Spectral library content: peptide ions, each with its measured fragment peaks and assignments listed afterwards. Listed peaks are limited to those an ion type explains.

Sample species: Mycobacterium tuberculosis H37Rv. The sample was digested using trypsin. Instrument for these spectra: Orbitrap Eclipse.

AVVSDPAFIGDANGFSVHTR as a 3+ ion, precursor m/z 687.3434
120.0807	18	F immonium
141.1022	17	PA-CO internal
143.1177	100	a2
169.0970	39	PA internal
171.1127	49	b2
175.1189	17	y1
187.1075	7	VS internal
213.0867	6	DP internal
233.1651	15	FI-CO internal
261.1594	5	FI internal
270.1815	16	b3
276.1670	11	y2
284.1246	30	DPA internal
286.1402	5	IGD internal
300.1188	6	SDP internal
302.1351	9	VSD internal
316.1662	54	PAF internal
371.1572	16	SDPA internal
396.2017	5	y3-NH3
413.2265	23	y3
429.2491	8	PAFI internal
431.1929	10	DPAF internal
512.2950	8	y4
572.2695	5	y11-NH3++
599.3256	26	y5
601.3005	10	PAFIGD internal
637.3226	5	y12++
746.3940	12	y6
786.3920	10	y7-NH3
794.8995	18	y15++
795.3980	20	y15++ M+1
803.4189	49	y7
917.4624	15	y8
988.4987	28	y9
1103.5259	14	y10
1104.5226	16	y10 M+1
1143.5228	17	y11-NH3
1160.5466	87	y11
1161.5408	88	y11 M+1
1256.6089	5	y12-NH3
1273.6322	37	y12
1274.6261	46	y12 M+1
Estimated probability: 99%

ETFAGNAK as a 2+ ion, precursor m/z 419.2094
120.0805	100	F immonium
129.1018	22	y1-H2O
130.0860	9	y1-NH3
147.1125	16	y1
203.1027	6	a2
213.0869	8	b2-H2O
218.1498	24	y2
243.1087	7	AGN internal
314.1479	17	AGNA internal
315.1658	6	y3-NH3
332.1929	17	y3
372.1899	7	y4-NH3
389.2143	51	y4
443.2260	7	y5-NH3
460.2520	71	y5
607.3199	33	y6
Estimated probability: 99%

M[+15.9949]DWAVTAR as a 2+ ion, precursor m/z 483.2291
159.0915	26	W immonium
175.1187	93	y1
263.0696	30	b2
329.1938	24	y3-H2O
347.2037	24	y3
446.2733	61	y4
449.1501	25	b3
517.3109	100	y5
703.3891	58	y6
818.4114	32	y7
Estimated probability: 99%